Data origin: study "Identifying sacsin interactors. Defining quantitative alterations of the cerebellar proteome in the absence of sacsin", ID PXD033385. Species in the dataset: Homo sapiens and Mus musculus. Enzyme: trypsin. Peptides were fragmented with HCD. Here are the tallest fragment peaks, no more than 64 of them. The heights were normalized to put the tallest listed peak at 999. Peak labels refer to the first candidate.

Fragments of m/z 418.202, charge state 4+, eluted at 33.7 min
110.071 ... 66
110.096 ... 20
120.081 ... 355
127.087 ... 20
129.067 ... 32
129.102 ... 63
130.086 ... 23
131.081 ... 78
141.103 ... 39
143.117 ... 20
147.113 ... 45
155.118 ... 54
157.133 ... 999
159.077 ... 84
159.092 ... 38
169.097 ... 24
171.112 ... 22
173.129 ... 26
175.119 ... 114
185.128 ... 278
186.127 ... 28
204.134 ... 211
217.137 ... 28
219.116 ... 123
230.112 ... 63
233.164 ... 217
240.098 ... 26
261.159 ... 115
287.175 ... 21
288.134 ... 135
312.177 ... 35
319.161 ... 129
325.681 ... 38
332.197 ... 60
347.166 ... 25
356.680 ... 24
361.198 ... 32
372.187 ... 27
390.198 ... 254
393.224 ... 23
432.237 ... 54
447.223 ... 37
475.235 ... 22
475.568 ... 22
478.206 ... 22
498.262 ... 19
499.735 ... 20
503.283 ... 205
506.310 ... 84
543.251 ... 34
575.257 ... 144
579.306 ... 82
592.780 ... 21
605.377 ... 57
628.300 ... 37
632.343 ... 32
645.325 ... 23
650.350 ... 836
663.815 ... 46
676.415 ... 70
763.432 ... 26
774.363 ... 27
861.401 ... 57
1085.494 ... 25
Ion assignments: 175.119 y_1, 312.177 y_2, 498.262 y_3, 645.325 y_4, 774.363 y_5, 861.401 y_6, 499.735 y_7++, 1085.494 y_8, 543.251 y_8++, 592.780 y_9++, 628.300 y_10++, 663.815 y_11++, 475.235 y_12+++, 219.116 a_2, 110.071 immonium H, 120.081 immonium F, 159.092 immonium W, 475.568 y_12+++ isotope
Shortlist:
1) M(+15.99)VPAAVSHSEFWHR (confidence 99%)
PTMs: oxidation on M1
Monoisotopic mass: 1668.7831 Da
Neutral mass: 1668.779 Da
Probably mixed in: AIFLADGK (2+), giving 147.113 y_1, 185.128 b_2, 204.134 y_2, 319.161 y_3, 332.197 b_3, 390.198 y_4, 503.283 y_5, 650.350 y_6, 763.432 y_7